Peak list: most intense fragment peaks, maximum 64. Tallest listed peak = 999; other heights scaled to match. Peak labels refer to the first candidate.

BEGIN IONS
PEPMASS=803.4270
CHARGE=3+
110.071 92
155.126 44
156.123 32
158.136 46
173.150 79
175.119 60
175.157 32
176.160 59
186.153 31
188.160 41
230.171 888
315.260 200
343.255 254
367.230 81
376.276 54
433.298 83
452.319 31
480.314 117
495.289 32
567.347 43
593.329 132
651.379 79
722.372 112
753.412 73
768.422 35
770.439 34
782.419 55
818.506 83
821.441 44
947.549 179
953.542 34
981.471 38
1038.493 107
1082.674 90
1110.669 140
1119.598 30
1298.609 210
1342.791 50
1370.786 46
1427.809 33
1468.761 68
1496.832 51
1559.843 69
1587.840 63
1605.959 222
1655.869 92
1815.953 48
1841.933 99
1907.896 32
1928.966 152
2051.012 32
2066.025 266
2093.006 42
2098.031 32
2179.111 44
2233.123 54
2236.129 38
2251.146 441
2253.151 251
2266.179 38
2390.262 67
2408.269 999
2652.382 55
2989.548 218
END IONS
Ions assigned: 376.276 (y1+); 433.298 (y2+); 593.329 (y3+); 722.372 (y4+); 821.441 (y5+); 981.471 (y6+); 1038.493 (y7+); 1298.609 (y9+); 1655.869 (y10+); 1841.933 (y12+); 1928.966 (y13+); 2066.025 (y14+); 343.255 (b1+); 480.314 (b2+); 567.347 (b3+); 753.412 (b5+); 1110.669 (b6+); 1370.786 (b8+); 1427.809 (b9+); 1587.840 (b10+); 1815.953 (b12+); 315.260 (a1+); 452.319 (a2+); 1082.674 (a6+); 1342.791 (a8+); 1559.843 (a10+); 2408.269 (prec+); 110.071 (imm. H); 230.171 (cleaved tag)
Assignment: [TMT6plex]-IHSGEK[TMT6plex]PYGC[Carbamidomethyl]VEC[Carbamidomethyl]GK[TMT6plex]
Confidence: secure, 99%
Mass error: -0.2 ppm
Share of listed intensity explained: 63%
Bond coverage: 12 of 14
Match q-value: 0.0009

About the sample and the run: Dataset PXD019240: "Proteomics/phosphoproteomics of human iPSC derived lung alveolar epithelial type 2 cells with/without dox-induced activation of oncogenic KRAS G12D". Organism: Homo sapiens. Conditions of this sample: strain: iPSC line with NKX2-1 GFP and SFTPC tdTomato reporters; material: iPSC-derived alveolar epithelial type 2 cells; genotype: doxycycline-inducible KRAS G12D in AAVS1; extract: whole proteome; tmt mix: doxycycline vs vehicle. The digestion used trypsin. The measurements were made on Q Exactive HF-X. Charge deconvolution was applied to those fragments whose charge was readable.